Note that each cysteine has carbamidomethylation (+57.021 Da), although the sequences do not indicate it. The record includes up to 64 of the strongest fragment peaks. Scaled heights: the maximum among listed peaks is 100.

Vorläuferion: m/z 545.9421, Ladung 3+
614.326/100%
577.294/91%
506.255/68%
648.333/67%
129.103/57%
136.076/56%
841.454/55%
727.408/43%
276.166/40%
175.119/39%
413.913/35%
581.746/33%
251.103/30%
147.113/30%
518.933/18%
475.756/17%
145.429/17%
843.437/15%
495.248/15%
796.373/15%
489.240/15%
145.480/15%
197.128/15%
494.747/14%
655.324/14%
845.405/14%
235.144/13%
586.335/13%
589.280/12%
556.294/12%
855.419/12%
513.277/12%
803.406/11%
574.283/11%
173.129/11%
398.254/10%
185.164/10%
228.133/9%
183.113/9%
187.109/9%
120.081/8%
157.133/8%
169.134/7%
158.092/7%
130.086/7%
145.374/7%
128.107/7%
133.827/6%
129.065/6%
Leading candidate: RLQSEINM(+15.99)AATETR
Certainty: 99%
PTMs: oxidation on M8
Formula: C65H114N22O25S
Theoretical neutral mass: 1634.8046 Da
Precursor error: -0.1 ppm
Explained intensity: 51%
Bond coverage: 9 of 13
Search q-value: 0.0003
From protein: Periplakin (PPL, O60437)
Residues: 1581-1594
Taxon: Homo sapiens
Order taken from the database: R1-Q3, S4-E5, T11-E12
Annotation:
614.326/100% <b5>
577.294/91% <y5>
506.255/68% <y4>
648.333/67% <y6>
129.103/57% <?>
136.076/56% <?>
841.454/55% <b7>
727.408/43% <b6>
276.166/40% <y2>
175.119/39% <y1>
413.913/35% <?>
581.746/33% <?>
251.103/30% <?>
147.113/30% <?>
518.933/18% <?>
475.756/17% <?>
145.429/17% <?>
843.437/15% <?>
495.248/15% <b8^2+i>
796.373/15% <?>
489.240/15% <?>
145.480/15% <?>
197.128/15% <?>
494.747/14% <b8^2>
655.324/14% <?>
845.405/14% <y8-CH4SO>
235.144/13% <?>
586.335/13% <a5>
589.280/12% <?>
556.294/12% <?>
855.419/12% <?>
513.277/12% <?>
803.406/11% <?>
574.283/11% <?>
173.129/11% <?>
398.254/10% <b3>
185.164/10% <?>
228.133/9% <int IN>
183.113/9% <?>
187.109/9% <?>
120.081/8% <?>
157.133/8% <?>
169.134/7% <?>
158.092/7% <y1-NH3>
130.086/7% <?>
145.374/7% <?>
128.107/7% <?>
133.827/6% <?>
129.065/6% <?>

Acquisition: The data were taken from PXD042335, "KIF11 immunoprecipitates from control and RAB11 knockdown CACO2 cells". Sample species: Homo sapiens. The protein sample was treated with trypsin for digestion. Instrument = Q Exactive HF; fragmentation = HCD.